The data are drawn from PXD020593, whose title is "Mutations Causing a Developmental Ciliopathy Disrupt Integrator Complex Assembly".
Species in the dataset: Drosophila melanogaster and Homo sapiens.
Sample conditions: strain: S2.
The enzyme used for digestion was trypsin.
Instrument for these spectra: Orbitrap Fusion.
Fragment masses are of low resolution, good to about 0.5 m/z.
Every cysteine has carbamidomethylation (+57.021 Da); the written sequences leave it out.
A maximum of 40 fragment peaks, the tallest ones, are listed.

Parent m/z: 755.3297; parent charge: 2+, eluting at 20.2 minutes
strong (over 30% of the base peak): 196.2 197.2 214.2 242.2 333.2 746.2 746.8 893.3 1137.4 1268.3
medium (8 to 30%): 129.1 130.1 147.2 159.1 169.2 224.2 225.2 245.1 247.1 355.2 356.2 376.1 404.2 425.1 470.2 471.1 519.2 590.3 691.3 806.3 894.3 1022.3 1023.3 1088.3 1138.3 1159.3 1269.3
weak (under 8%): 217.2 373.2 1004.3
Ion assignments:
214.2,a2
746.2,precursor-H2O++
893.3,y8
1137.4,y10
242.2,b2
1268.3,y11
333.2,y2
1022.3,y9
404.2,y3
691.3,y6
147.2,y1
224.2,b2-H2O
129.1,y1-H2O
159.1,Imm-W
806.3,y7
1138.3,y10 isotope
519.2,y4
894.3,y8 isotope
471.1,b4-NH3
1269.3,y11 isotope
470.2,b4-H2O
1088.3,b10-H2O
356.2,b3-NH3
1159.3,b11-H2O
590.3,y5
1023.3,y9 isotope
355.2,b3-H2O
1004.3,y9-H2O
373.2,b3
Assignment: QIMDESDTADAWK [confident, 99%]
Mods: none | Molecular formula: C63H96N16O25S | Precursor mass error: -0.3 ppm | Explained intensity: 77% | Bond coverage: 11 of 12 | Neutral mass: 1508.645 Da | Order not fixed by the main ion series: Q1-I2